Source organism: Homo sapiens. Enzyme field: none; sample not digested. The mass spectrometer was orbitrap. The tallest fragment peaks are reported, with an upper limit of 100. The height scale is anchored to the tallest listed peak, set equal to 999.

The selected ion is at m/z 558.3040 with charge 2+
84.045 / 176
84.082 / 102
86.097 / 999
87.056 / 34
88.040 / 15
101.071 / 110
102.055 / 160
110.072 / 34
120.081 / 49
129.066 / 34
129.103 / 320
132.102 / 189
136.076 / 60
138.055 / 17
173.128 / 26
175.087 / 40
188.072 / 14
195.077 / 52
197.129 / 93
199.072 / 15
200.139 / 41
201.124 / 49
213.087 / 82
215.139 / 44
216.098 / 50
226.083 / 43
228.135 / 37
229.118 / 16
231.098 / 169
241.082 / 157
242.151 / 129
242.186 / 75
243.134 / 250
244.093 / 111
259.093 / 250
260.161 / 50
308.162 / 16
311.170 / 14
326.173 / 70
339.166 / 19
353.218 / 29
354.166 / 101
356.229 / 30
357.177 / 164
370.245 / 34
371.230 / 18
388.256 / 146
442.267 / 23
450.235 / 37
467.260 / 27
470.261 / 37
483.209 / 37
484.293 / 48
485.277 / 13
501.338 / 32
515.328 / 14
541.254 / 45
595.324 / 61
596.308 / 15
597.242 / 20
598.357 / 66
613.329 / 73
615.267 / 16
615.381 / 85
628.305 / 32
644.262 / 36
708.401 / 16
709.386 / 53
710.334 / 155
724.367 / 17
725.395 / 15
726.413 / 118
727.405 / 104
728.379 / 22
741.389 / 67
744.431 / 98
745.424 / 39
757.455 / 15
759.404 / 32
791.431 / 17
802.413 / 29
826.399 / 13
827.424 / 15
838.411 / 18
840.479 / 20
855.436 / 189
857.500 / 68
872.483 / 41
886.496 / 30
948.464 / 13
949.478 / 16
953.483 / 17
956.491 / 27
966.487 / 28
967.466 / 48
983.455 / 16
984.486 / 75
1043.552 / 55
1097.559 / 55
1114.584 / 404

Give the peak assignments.
132.102 y1 +I, 260.161 y2 +Q, 388.256 y3 +K, 501.338 y4 +L, 615.381 y5 +N, 744.431 y6 +E, 857.500 y7 +I, 259.093 b2 +EE, 615.267 b5 +IEN, 984.486 b8 +LKQ, 242.151 y2-H2O, 243.134 y2-NH3, 370.245 y3-H2O, 371.230 y3-NH3, 598.357 y5-NH3, 726.413 y6-H2O, 727.405 y6-NH3, 840.479 y7-NH3, 241.082 b2-H2O, 354.166 b3-H2O, 483.209 b4-H2O, 597.242 b5-H2O, 710.334 b6-H2O, 966.487 b8-H2O, 967.466 b8-NH3, 102.055 a1, 231.098 a2, 200.139 NL-CO internal, 216.098 EN-CO internal, 226.083 EN-H2O internal, 228.135 NL internal, 242.186 LK internal, 244.093 EN internal, 339.166 IEN-H2O internal, 356.229 NLK internal, 357.177 IEN internal, 470.261 IENL internal, 84.045 immonium E-H2O, 84.082 immonium K-NH3, 86.097 immonium L/I, 87.056 immonium N, 101.071 immonium Q

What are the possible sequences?
1. EEIENLKQI | very high

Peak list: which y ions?
y1, y2, y3, y4, y5, y6 and y7.

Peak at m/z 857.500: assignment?
m/z 857.500 is identified as y7, representing the last 7 residues (IENLKQI), charge 1+.

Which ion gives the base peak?
m/z 86.097 = immonium L/I; the immonium ion of leucine or isoleucine.

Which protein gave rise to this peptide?
Nesprin-2 (SYNE2, Q8WXH0), residues 4003 to 4011.